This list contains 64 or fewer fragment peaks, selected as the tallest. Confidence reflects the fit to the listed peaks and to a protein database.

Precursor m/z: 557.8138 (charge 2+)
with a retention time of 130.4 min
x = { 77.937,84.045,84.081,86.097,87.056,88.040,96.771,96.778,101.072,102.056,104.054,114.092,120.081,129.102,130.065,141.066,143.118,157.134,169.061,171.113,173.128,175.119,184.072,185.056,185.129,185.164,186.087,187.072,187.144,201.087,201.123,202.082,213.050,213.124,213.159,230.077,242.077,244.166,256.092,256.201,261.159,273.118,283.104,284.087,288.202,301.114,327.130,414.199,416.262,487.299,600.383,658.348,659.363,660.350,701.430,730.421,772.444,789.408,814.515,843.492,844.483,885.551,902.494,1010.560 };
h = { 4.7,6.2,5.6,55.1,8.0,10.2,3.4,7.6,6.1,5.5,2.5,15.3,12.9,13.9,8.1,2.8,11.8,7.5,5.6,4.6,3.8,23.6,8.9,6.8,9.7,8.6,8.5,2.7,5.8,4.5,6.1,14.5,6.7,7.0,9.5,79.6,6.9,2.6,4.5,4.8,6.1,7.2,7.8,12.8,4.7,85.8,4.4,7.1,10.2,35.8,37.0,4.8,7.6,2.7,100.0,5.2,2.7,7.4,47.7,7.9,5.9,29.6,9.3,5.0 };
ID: NDALTLAQIR
Probability: 99%
Modifications: none
Precursor error: -1.1 ppm
Explained intensity: 70%
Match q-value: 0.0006
Observed mass: 1113.613 Da
Identified fragments:
y1+: 175.119
y2+: 288.202
y3+: 416.262
y4+: 487.299
y5+: 600.383
y6+: 701.430
y7+: 814.515
y8+: 885.551
b2+: 230.077
b3+: 301.114
b4+: 414.199
b2-NH3+: 213.050
b3-H2O+: 283.104
b3-NH3+: 284.087
a1+: 87.056
a2+: 202.082
a3+: 273.118
int AL-CO: 157.134
int AL: 185.129
int DA: 187.072
Q-NH3 immonium: 84.045
L/I immonium: 86.097
D immonium: 88.040
Q immonium: 101.072

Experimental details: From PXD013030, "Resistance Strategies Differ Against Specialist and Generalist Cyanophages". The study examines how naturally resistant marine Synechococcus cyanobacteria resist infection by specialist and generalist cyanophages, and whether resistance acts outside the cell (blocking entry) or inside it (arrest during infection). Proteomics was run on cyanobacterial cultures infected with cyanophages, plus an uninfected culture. Conditions of this sample: organism: Synechococcus; treatment: cyanophage infection. Digestion enzyme: trypsin. The peptide ions were fragmented by HCD; the mass spectrometer was Q Exactive.